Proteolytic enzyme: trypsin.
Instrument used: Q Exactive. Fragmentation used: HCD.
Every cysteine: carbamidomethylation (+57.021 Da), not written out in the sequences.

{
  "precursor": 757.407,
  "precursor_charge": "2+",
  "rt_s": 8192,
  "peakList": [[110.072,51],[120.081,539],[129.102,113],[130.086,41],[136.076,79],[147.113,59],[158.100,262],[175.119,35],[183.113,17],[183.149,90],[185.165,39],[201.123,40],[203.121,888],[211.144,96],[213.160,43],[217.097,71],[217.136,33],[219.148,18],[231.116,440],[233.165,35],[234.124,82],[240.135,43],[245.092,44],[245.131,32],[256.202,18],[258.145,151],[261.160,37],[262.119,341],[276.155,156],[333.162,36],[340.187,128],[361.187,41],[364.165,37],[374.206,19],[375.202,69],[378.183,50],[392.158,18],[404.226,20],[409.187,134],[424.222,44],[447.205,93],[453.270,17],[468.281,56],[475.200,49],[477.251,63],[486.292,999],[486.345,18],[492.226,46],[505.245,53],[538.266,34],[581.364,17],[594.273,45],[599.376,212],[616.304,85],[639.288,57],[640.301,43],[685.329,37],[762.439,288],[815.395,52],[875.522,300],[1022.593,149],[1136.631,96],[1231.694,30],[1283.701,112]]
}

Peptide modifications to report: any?
Negative.

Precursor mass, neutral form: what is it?
1512.799 Da, from (m/z − 1.00728) × 2.

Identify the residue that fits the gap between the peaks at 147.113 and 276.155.
That is a gap of 129.042, so it matches glutamate (E) (residue mass 129.043).

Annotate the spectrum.
120.081 -> immonium F; 129.102 -> y1-H2O; 130.086 -> y1-NH3; 136.076 -> immonium Y; 147.113 -> y1; 183.149 -> int LP-CO; 203.121 -> a2; 211.144 -> int LP; 231.116 -> b2; 233.165 -> int FL-CO; 234.124 -> int FN-CO; 258.145 -> y2-H2O; 261.160 -> int FL; 262.119 -> int FN; 276.155 -> y2; 340.187 -> int PIE; 361.187 -> int VFN; 374.206 -> int YLP; 375.202 -> int NFL; 378.183 -> b3; 409.187 -> int FNF; 424.222 -> int FLY; 453.270 -> int LPIE; 468.281 -> y4-H2O; 475.200 -> b4-NH3; 486.292 -> y4; 492.226 -> b4; 538.266 -> int NFLY; 581.364 -> y5-H2O; 599.376 -> y5; 639.288 -> b5; 762.439 -> y6; 875.522 -> y7; 1022.593 -> y8; 1136.631 -> y9; 1283.701 -> y10

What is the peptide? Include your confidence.
MVFNFLYLPIEK, probability 0.99

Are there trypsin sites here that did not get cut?
Zero.